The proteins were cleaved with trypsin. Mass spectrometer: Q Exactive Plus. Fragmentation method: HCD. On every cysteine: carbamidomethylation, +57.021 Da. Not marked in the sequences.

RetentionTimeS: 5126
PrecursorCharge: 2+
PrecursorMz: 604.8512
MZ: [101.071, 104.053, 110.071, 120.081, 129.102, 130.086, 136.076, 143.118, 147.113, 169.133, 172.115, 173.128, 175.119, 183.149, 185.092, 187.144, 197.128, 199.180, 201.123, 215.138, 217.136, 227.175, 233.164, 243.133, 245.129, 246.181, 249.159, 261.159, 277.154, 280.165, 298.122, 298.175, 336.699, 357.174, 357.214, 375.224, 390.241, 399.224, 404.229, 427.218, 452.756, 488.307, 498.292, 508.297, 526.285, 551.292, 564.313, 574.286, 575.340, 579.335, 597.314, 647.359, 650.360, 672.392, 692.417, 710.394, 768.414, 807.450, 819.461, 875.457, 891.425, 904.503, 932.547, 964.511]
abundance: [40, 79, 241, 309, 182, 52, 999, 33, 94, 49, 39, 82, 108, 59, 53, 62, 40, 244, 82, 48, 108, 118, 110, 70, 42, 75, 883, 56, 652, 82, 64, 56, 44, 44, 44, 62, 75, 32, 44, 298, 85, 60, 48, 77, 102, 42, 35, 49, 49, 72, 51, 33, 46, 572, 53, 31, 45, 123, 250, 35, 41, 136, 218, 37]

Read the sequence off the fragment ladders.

Precursor record: m/z 604.8512 | charge 2+ | neutral mass 1207.688 Da.

y series from the C-terminal end, starting value H2O + H+ (19.018):
y1 147.113: +128.095 = K
y2 246.181: +99.068 = V
y3 375.224: +129.043 = E
y4 488.307: +113.083 = L/I
y5 575.340: +87.033 = S
y6 672.392: +97.052 = P
y7 819.461: +147.069 = F
y8 932.547: +113.086 = L/I
Beyond the last y ion, up to the whole peptide (MH+): 276.15 = maybe L/I + Y; order not shown

b series, read from the N-terminus, beginning at a proton (1.007):
b2 277.154: +276.147 = maybe L/I + Y; order not shown
b3 390.241: +113.087 = L/I

Combined: (276.147 Da)LFPSLEVK. These steps give only the mass of each gap. L = Leu or Ile.

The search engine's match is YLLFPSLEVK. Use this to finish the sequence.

276.147: YL, 276.147 by calculation
Whole peptide: calculated 1207.685 Da, measured 1207.688.

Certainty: secure, 99%
Peak identities: imm(Y) 136.076 | a2 249.159 | b2 277.154 | y6 672.392 | imm(F) 120.081 | internal-PSLE 427.218 | y7 819.461 | internal-LL-28 199.180 | y8 932.547 | y1-18 129.102 | internal-LL 227.175 | internal-LF-28 233.164 | internal-PSLEV 526.285 | y1 147.113 | internal-PSL-18 280.165 | internal-SL-28 173.128 | internal-SL 201.123 | y2 246.181 | b3 390.241 | internal-LE 243.133 | y3 375.224 | y4 488.307 | internal-LF 261.159 | internal-PSL 298.175 | internal-PS 185.092 | y1-17 130.086 | y5 575.340 | internal-LE-28 215.138 | y6^2 336.699 | y3-18 357.214 | internal-FP 245.129